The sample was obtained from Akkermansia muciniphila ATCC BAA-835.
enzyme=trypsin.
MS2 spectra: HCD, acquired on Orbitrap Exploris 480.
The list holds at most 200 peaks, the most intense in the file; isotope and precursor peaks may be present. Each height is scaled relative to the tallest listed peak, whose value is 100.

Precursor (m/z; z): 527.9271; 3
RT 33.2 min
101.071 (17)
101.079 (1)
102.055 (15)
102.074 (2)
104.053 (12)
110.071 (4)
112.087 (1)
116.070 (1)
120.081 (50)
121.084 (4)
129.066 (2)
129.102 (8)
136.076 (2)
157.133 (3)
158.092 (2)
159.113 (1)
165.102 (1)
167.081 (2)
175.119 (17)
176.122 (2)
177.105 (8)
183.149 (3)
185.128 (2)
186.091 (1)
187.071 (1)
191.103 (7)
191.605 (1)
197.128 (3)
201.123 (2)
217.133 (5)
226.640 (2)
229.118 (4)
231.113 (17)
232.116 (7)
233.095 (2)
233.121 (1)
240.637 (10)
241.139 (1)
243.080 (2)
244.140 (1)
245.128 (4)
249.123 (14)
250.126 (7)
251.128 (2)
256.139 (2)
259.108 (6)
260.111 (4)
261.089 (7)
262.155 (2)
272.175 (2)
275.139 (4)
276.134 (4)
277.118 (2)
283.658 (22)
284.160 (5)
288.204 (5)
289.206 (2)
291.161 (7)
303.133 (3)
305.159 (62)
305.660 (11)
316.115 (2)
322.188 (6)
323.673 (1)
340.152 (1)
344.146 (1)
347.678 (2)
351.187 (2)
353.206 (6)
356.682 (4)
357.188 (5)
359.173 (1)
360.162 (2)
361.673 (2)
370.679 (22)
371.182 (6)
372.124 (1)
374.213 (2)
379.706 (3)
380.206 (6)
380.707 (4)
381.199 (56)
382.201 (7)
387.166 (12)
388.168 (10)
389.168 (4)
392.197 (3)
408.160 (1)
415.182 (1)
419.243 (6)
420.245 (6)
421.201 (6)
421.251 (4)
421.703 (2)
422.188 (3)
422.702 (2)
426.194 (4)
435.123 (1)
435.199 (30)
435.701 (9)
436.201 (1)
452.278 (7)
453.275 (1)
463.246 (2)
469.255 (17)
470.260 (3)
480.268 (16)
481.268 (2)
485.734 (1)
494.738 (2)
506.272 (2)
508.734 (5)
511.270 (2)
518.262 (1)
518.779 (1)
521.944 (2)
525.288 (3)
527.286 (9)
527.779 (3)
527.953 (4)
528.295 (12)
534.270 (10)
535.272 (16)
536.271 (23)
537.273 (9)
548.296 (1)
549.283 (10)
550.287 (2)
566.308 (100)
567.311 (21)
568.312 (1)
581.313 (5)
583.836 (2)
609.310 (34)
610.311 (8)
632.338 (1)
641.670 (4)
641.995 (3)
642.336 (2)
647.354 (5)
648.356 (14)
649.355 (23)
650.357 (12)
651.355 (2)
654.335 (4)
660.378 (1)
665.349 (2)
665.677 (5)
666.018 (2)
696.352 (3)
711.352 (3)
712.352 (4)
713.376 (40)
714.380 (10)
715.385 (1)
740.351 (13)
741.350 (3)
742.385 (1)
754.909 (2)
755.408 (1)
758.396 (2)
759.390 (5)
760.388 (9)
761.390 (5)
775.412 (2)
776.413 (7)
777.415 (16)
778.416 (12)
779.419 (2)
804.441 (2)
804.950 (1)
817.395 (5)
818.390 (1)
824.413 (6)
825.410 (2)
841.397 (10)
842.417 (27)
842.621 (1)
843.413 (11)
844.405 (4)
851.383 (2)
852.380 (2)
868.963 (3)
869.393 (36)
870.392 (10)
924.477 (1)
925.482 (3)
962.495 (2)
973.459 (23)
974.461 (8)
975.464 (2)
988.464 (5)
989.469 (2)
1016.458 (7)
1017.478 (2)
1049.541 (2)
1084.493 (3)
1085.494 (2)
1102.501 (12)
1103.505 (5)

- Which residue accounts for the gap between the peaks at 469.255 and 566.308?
  Gap: 97.053 | Match: proline (P) | Residue mass: 97.053

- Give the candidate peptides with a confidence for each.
  1) RSHVEMEFPFFR | 0.99

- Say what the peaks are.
    102.055 Imm-E
  104.053 Imm-M
  110.071 Imm-H
  112.087 Imm-R-NH3
  120.081 Imm-F
  121.084 Imm-F iso1
  158.092 y1-NH3
  175.119 y1
  176.122 y1 iso1
  191.103 b3^2+
  191.605 b3^2+ iso1
  201.123 int VE-CO
  217.133 int FP-CO
  229.118 int VE
  233.095 int EM-CO
  240.637 b4^2+
  241.139 b4^2+ iso1
  243.080 int EM-H2O
  244.140 b2
  245.128 int FP
  249.123 int EF-CO
  259.108 int EF-H2O
  261.089 int EM
  277.118 int EF
  283.658 y4^2+
  284.160 y4^2+ iso1
  305.159 b5^2+
  305.660 b5^2+ iso1
  322.188 y2
  353.206 a3
  357.188 y5^2+
  361.673 b6-H2O^2+
  370.679 b6^2+
  371.182 b6^2+ iso1
  381.199 b3
  382.201 b3 iso1
  392.197 int FPF
  408.160 int MEF
  426.194 b7-H2O^2+
  435.199 b7^2+
  435.701 b7^2+ iso1
  436.201 b7^2+ iso2
  463.246 b4-NH3
  469.255 y3
  470.260 y3 iso1
  480.268 b4
  481.268 b4 iso1
  508.734 b8^2+
  548.296 y4-H2O
  549.283 y4-NH3
  550.287 y4-NH3 iso1
  566.308 y4
  567.311 y4 iso1
  568.312 y4 iso2
  581.313 a5
  609.310 b5
  610.311 b5 iso1
  696.352 y5-NH3
  712.352 a6
  713.376 y5
  714.380 y5 iso1
  715.385 y5 iso2
  740.351 b6
  741.350 b6 iso1
  824.413 y6-H2O
  825.410 y6-H2O iso1
  841.397 a7
  842.417 y6
  843.413 y6 iso1
  851.383 b7-H2O
  852.380 b7-H2O iso1
  869.393 b7
  870.392 b7 iso1
  973.459 y7
  974.461 y7 iso1
  975.464 y7 iso2
  988.464 a8
  989.469 a8 iso1
  1016.458 b8
  1084.493 y8-H2O
  1085.494 y8-H2O iso1
  1102.501 y8
  1103.505 y8 iso1

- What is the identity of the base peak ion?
  The ion y4 gives the peak at m/z 566.308; it corresponds to the last 4 residues (PFFR), charge 1+.

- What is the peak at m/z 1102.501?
  The peak at m/z 1102.501 is assigned to y8, which represents the last 8 residues (EMEFPFFR), charge 1+.

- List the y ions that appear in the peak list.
  y1, y2, y3, y4, y5, y6, y7 and y8.